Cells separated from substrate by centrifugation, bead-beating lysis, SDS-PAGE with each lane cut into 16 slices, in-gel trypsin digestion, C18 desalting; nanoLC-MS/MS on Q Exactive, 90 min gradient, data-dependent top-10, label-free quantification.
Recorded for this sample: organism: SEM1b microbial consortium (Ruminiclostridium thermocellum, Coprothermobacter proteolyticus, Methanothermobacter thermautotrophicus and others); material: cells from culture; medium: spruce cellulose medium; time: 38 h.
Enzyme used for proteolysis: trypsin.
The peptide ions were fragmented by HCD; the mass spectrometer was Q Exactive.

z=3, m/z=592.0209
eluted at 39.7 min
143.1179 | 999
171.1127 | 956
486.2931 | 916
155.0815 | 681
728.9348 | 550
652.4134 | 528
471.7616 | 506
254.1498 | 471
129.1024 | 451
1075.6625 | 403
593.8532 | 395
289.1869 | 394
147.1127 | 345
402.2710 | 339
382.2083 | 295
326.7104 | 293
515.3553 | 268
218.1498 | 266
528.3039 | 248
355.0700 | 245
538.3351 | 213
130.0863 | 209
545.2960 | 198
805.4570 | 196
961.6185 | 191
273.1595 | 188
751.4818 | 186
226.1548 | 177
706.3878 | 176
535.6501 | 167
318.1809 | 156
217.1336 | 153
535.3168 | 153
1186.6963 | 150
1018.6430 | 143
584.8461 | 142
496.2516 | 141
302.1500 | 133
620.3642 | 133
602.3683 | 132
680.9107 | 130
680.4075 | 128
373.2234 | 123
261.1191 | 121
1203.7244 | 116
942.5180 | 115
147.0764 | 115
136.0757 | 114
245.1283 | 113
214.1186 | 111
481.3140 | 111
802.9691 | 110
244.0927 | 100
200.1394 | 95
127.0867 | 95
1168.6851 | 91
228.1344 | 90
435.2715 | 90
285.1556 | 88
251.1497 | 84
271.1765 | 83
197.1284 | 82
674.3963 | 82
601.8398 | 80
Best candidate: AVFPGVQGGPLVHIIAAK
Estimated confidence: 99%
Modifications: none | Formula: C84H136N22O20 | Calculated monoisotopic mass: 1773.0301 Da | Precursor mass error: +6.1 ppm | Explained intensity: 79% | Species: Coprothermobacter proteolyticus
Identified fragments: 127.09 -> int. PG-CO, 129.10 -> y1-H2O, 130.09 -> y1-NH3, 143.12 -> a2, 147.11 -> y1, 155.08 -> int. PG, 171.11 -> b2, 200.14 -> y2-H2O, 217.13 -> int. FP-CO, 218.15 -> y2, 228.13 -> int. VQ, 245.13 -> int. FP, 251.15 -> int. HI, 254.15 -> int. PGV, 271.18 -> y3-H2O, 285.16 -> int. GVQ, 289.19 -> y3, 302.15 -> int. FPG, 318.18 -> b3, 326.71 -> y6++, 382.21 -> int. PGVQ, 402.27 -> y4, 435.27 -> int. HIIA, 481.31 -> y9++, 486.29 -> y15+++, 496.25 -> int. PGVQGG, 515.36 -> y5, 535.32 -> y16+++, 535.65 -> y16+++ 13C, 538.34 -> y11++, 593.85 -> y12-NH3++, 602.37 -> y12++, 652.41 -> y6, 680.41 -> y14++, 680.91 -> y14++ 13C, 728.93 -> y15++, 751.48 -> y7, 805.46 -> b17-H2O++, 961.62 -> y9, 1018.64 -> y10, 1075.66 -> y11, 1186.70 -> y12-NH3, 1203.72 -> y12